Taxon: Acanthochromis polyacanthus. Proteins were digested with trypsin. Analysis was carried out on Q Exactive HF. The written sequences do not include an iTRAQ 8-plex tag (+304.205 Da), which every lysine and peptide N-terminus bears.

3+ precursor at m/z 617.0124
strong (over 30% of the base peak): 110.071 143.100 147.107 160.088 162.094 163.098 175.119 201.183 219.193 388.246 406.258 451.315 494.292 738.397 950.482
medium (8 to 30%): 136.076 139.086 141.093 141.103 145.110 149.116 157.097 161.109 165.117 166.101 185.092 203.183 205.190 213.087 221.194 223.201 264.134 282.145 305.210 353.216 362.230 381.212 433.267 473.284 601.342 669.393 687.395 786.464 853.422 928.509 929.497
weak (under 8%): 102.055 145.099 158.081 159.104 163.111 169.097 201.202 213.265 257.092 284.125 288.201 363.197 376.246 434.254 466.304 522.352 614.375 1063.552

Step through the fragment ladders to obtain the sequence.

Precursor at m/z 617.0124 and 3+, hence neutral mass 1848.015 Da.

Series: y; read from: C-terminus; start: water plus a proton (19.018):
y1 175.119: +156.101 = R
y2 288.201: +113.082 = L/I
y4 473.284: +185.083 = possibly A + N, or G + Q (order not shown)
y5 601.342: +128.058 = Q
y6 738.397: +137.055 = H
y7 853.422: +115.025 = D
y8 950.482: +97.060 = P
y9 1063.552: +113.070 = L/I
Last y -> MH+ (whole peptide): 785.47 = residues not identified by this step

Starting from a proton (1.007), the b series reads from the N-terminus:
b1 406.258: +405.251 = T with the terminal +304.21
b? 687.395: +281.137 = residues not identified by this step
b? 786.464: +99.069 = V

Partial sequence: T<gap 281.137>VLPDHQ<gap 185.083>LR. L stands for leucine or isoleucine, which have the same mass.

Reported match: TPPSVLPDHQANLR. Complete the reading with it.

Gap 281.137 -> PPS (281.138)
Gap 185.083 -> AN (185.080)
The whole peptide comes to 1848.016 Da, against 1848.015 measured.

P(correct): 0.99
Marked peaks: immonium H 110.071 | y1 175.119 | internal PPS-18 264.134 | internal PPS 282.145 | y2 288.201 | cleaved tag 305.210 | internal PPSV 381.212 | b1 406.258 | y4 473.284 | internal PPSVL 494.292 | y5 601.342 | b4-18 669.393 | b4 687.395 | y6 738.397 | b5 786.464 | y7 853.422 | y8 950.482 | y9 1063.552